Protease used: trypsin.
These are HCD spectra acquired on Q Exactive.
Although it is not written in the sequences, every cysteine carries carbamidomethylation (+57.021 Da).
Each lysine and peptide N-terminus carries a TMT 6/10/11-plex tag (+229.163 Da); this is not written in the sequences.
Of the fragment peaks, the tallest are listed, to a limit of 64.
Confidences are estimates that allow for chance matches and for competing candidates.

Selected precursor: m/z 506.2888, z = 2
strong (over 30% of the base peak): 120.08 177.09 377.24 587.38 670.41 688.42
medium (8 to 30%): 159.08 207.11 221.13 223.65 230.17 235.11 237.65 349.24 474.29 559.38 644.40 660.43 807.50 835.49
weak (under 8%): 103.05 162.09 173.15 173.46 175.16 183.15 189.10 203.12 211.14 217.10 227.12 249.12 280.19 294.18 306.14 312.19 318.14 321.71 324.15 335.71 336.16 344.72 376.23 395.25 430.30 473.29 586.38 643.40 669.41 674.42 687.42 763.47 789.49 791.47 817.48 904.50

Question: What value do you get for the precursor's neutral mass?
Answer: The expression (m/z − 1.00728) × 2 evaluates to 1010.563 Da.

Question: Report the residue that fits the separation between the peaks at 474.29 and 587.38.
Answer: Measured gap 113.09 versus residue mass 113.08: a match to leucine or isoleucine (L/I).

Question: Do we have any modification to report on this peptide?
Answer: None to report.

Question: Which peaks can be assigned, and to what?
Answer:
mz,ion
120.08,immonium F
159.08,y2-H2O
177.09,y2
183.15,int. PI-CO
207.11,int. FS-CO
211.14,int. PI
217.10,int. FS-H2O
221.13,int. TF-CO
230.17,cleaved tag
235.11,int. FS
249.12,int. TF
294.18,int. PIT-H2O
306.14,y3-H2O
312.19,int. PIT
324.15,y3
349.24,a1
377.24,b1
474.29,b2
559.38,a3
587.38,b3
660.43,a4
670.41,b4-H2O
688.42,b4
807.50,a5
817.48,b5-H2O
835.49,b5
904.50,b6-H2O

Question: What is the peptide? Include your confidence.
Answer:
#1 FPITFSA [strong, 95%]